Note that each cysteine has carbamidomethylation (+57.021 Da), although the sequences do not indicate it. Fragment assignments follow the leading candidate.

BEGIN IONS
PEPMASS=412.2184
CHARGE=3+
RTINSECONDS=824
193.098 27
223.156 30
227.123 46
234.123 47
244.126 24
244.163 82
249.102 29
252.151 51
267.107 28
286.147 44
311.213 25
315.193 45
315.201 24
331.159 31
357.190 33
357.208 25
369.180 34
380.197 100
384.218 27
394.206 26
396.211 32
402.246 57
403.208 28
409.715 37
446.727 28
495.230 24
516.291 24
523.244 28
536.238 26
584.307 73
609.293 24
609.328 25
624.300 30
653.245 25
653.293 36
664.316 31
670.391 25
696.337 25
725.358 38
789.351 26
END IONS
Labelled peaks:
mz,ion
244.16,y(2) +PK
315.20,y(3) +A
380.20,b(3) +LHE
396.21,b(7)++
223.16,a(2)
Suggested sequence: LHEPDKAEAPK - 90%
Matched intensity: 19%
Bonds covered: 4 of 10
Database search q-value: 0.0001
Species: Caulobacter vibrioides
Precursor neutral mass: 1233.633 Da

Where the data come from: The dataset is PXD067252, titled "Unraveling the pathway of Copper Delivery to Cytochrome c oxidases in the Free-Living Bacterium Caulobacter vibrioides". The sample analysed here came from Caulobacter vibrioides NA1000. Experimental condition: strain: NA1000; material: whole cells. Protease: trypsin. Spectrometer: timsTOF Pro.